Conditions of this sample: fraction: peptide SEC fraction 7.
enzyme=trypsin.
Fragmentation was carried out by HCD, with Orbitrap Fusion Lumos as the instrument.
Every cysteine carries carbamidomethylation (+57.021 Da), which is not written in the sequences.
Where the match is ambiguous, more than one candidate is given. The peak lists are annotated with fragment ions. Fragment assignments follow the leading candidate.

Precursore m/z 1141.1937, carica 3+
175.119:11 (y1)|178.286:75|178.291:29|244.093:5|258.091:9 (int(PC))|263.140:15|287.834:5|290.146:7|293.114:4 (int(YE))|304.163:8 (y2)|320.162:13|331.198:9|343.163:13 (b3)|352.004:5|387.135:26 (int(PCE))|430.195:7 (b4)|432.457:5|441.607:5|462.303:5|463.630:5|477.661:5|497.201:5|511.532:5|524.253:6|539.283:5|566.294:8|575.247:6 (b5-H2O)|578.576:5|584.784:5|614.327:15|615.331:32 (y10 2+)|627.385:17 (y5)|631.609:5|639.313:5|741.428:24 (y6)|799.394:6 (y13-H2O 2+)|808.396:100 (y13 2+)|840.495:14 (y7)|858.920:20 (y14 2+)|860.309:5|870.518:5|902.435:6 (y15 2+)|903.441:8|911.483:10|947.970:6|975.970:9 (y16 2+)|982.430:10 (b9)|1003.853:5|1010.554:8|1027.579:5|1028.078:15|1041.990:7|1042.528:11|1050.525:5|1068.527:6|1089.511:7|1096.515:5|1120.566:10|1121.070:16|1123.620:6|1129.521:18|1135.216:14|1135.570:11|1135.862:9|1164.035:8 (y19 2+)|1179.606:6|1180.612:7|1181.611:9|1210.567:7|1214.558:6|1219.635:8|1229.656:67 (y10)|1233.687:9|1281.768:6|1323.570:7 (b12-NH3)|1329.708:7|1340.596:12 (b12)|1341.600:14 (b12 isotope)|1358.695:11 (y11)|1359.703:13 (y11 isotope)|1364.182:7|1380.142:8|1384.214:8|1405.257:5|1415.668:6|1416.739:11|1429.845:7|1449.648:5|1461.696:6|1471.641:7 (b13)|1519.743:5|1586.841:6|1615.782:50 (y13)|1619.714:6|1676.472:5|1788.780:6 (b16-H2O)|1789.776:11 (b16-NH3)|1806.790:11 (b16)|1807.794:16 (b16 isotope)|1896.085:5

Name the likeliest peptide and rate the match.
NDLSYAGNFLNMMFSTPCEPYEVNPILER
Estimated confidence: 99%
Could also be: none in contention

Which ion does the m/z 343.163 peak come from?
mz=343.163; ion=b3; description=the first 3 residues (NDL), charge 1+

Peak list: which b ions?
b3, b4, b9, b12, b13 and b16.